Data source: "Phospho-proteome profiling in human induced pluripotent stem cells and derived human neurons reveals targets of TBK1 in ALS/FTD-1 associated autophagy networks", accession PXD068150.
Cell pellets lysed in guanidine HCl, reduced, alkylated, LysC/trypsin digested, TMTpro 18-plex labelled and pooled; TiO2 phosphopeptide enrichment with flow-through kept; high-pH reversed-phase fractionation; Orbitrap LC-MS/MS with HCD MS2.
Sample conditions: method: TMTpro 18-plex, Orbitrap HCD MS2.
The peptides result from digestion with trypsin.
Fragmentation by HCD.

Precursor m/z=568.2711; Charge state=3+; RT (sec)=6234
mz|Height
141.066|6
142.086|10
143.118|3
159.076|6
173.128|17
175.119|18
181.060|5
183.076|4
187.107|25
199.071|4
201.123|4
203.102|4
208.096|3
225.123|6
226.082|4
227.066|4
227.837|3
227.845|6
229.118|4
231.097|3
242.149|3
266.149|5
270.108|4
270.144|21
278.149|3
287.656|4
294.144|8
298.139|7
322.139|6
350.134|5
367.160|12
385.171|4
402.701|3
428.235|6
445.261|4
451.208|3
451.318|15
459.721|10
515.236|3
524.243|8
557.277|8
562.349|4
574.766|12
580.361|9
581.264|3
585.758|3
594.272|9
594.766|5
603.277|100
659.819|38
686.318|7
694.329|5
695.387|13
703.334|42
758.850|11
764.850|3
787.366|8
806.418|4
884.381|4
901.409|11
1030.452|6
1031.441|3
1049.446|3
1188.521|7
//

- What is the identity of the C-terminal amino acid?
  The residue is arginine (R).

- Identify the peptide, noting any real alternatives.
  (tmtpro)-IGT(ph)ENTEENRR
Estimated confidence: 0.90

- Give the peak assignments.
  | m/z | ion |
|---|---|
| 175.119 | y(1) |
| 445.261 | y(3) |
| 287.656 | y(4)(2+) |
| 402.701 | y(6)(2+) |
| 459.721 | y(7)(2+) |
| 524.243 | y(8)(2+) |
| 764.850 | b(10)(2+) |
| 428.235 | y(3)-NH3 |
| 557.277 | y(4)-NH3 |
| 686.318 | y(5)-NH3 |
| 787.366 | y(6)-NH3 |
| 901.409 | y(7)-NH3 |
| 451.208 | y(7)-NH3(2+) |
| 1030.452 | y(8)-NH3 |
| 515.236 | y(8)-H2O(2+) |
| 594.272 | y(10)-H3PO4(2+) |

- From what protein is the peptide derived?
  Fructose-bisphosphate aldolase A (ALDOA, P04075), residues 47 to 57.

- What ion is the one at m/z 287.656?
  m/z 287.656 is due to y(4)(2+), that is, the last 4 residues (ENRR), charge 2+.

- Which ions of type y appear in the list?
  y1, y3, y4, y6, y7 and y8.

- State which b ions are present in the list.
  b10.